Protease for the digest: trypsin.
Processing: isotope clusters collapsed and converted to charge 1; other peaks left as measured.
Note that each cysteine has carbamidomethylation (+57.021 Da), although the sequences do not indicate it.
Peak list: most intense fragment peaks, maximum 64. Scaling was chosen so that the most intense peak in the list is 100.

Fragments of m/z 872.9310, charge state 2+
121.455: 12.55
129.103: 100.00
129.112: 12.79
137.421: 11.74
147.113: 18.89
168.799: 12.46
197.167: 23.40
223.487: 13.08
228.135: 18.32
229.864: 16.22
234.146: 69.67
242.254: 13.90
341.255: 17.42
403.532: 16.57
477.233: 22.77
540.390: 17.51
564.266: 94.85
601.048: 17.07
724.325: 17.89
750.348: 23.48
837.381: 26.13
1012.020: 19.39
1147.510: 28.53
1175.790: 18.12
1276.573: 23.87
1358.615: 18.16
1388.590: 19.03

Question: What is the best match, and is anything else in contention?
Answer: KLVQEYFSWSGADSK (0.99)

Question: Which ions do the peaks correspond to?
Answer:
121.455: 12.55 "unknown"
129.103: 100.00 "y1-H2O"
129.112: 12.79 "unknown"
137.421: 11.74 "unknown"
147.113: 18.89 "y1"
168.799: 12.46 "unknown"
197.167: 23.40 "unknown"
223.487: 13.08 "unknown"
228.135: 18.32 "int VQ"
229.864: 16.22 "unknown"
234.146: 69.67 "y2"
242.254: 13.90 "unknown"
341.255: 17.42 "b3"
403.532: 16.57 "unknown"
477.233: 22.77 "y5"
540.390: 17.51 "unknown"
564.266: 94.85 "y6"
601.048: 17.07 "unknown"
724.325: 17.89 "unknown"
750.348: 23.48 "y7"
837.381: 26.13 "y8"
1012.020: 19.39 "unknown"
1147.510: 28.53 "y10"
1175.790: 18.12 "unknown"
1276.573: 23.87 "y11"
1358.615: 18.16 "unknown"
1388.590: 19.03 "unknown"

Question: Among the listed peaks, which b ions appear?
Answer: b3.